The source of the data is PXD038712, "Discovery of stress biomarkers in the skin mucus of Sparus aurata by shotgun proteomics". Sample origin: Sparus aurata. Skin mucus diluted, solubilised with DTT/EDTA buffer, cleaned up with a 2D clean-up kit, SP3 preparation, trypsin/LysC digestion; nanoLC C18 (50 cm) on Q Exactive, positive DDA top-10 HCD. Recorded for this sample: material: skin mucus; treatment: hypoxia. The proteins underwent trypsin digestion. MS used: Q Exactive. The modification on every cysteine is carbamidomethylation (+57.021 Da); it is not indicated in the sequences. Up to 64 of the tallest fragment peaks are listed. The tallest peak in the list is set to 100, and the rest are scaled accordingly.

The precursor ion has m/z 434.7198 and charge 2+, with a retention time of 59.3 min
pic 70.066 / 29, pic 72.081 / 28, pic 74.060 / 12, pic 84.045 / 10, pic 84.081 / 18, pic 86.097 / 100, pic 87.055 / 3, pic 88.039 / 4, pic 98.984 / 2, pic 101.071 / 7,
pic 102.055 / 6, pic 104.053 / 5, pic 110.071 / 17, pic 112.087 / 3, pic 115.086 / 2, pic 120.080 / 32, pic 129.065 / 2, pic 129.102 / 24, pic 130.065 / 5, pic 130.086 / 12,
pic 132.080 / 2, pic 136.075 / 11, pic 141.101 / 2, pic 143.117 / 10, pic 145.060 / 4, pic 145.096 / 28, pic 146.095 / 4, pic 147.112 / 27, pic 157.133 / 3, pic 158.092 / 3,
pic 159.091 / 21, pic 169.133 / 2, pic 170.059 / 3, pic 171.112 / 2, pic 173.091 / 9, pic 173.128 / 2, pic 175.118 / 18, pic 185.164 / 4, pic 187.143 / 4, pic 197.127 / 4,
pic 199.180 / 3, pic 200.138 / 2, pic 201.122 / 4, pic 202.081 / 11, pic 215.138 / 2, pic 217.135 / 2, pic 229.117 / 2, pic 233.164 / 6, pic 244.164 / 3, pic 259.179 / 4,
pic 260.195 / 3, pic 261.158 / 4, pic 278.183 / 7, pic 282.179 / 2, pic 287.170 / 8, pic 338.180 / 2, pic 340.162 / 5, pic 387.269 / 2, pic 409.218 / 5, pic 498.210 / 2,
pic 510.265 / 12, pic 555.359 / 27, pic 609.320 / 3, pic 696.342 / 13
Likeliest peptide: TAWTFSR, probability 0.99
Chemical formula: C40H57N11O11; Calculated monoisotopic mass: 867.4239 Da; Matched intensity: 26%; Bond coverage: 4 of 6; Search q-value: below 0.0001; Taxon: Sparus aurata; Observed mass: 867.425 Da; Residues the ladder does not order: T1-A2, F5-S6
Fragment matches:
| m/z | ion |
|---|---|
| 175.118 | y1 |
| 409.218 | y3 |
| 510.265 | y4 |
| 696.342 | y5 |
| 173.091 | b2 |
| 158.092 | y1-17 |
| 340.162 | y5-17^2 |
| 74.060 | a1 |
| 145.096 | a2 |
| 112.087 | imm R-17 |
| 120.080 | imm F |
| 159.091 | imm W |